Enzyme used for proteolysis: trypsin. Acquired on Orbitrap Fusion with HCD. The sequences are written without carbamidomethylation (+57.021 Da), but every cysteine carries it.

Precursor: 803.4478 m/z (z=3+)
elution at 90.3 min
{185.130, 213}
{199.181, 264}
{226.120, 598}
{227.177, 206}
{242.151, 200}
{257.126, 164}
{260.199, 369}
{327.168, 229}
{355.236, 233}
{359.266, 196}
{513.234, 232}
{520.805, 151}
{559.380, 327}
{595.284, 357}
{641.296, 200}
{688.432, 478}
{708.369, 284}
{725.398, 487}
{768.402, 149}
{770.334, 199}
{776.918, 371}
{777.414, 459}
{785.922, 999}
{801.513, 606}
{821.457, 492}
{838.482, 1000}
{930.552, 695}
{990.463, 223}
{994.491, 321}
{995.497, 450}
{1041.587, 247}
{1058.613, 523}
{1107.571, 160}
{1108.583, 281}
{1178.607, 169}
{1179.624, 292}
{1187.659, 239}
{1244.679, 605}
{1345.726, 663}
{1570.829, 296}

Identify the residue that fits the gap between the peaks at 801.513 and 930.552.
Peak-to-peak difference 129.039; matches glutamate (E), residue mass 129.043.

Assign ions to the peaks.
838.482: b7 | 785.922: y14++ | 930.552: y8 | 1345.726: y12 | 801.513: y7 | 1244.679: y11 | 226.120: int(PQ) | 1058.613: y9 | 821.457: b7-NH3 | 725.398: b6 | 688.432: y6 | 777.414: y14-NH3++ | 776.918: y14-H2O++ | 260.199: y2 | 559.380: y5 | 1570.829: y14 | 708.369: b6-NH3 | 199.181: a2 | 1041.587: y9-NH3 | 1187.659: y10 | 355.236: b3 | 513.234: int(PQTGE) | 327.168: int(PQT) | 227.177: b2 | 242.151: int(LQ) | 641.296: int(PQTGEQ) | 359.266: y3 | 257.126: int(QQ) | 520.805: y9-H2O++

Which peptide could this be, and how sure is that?
LLQQQNLPQTGEQELESLVLK
Confidence in the match: 99%

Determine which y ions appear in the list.
y2, y3, y5, y6, y7, y8, y9, y10, y11, y12 and y14.

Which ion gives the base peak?
The peak at m/z 838.482 belongs to b7, i.e. the first 7 residues (LLQQQNL), charge 1+.

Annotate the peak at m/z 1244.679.
The peak at m/z 1244.679 is y11: the last 11 residues (GEQELESLVLK), charge 1+.

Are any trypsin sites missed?
None.